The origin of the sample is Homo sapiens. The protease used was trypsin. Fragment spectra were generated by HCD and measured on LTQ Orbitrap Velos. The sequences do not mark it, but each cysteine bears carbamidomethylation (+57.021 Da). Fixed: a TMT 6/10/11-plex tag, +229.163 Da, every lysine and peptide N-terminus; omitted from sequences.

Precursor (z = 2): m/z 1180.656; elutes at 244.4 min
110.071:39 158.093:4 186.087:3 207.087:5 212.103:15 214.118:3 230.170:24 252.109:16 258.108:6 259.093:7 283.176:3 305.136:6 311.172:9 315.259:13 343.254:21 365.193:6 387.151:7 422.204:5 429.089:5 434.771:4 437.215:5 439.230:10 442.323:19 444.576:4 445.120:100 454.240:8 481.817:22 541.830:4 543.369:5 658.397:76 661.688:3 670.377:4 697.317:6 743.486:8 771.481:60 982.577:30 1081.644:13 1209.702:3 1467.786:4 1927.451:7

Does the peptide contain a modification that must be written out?
No, nothing to report.

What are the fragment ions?
658.397 b4
771.481 b5
110.071 imm H
982.577 b7
230.170 whole tag
343.254 b1
442.323 b2
252.109 int(HN)
212.103 int(PN)
1081.644 b8
315.259 a1
439.230 int(PNVQ)
311.172 int(PNV)
743.486 a5
454.240 y4
387.151 int(QEE)
259.093 int(EE)
365.193 int(NIH)
258.108 int(QE)
697.317 int(PNVQEE)
543.369 b3
437.215 y4-NH3
1467.786 b11
158.093 int(NA-CO)
214.118 int(NV)
186.087 int(NA)
1209.702 b9

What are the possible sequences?
#1 LVTDLPNVQEEIVNIHNAL, 0.99

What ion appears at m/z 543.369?
The peak at m/z 543.369 is b3: the first 3 residues (LVT), charge 1+.

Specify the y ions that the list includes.
y4.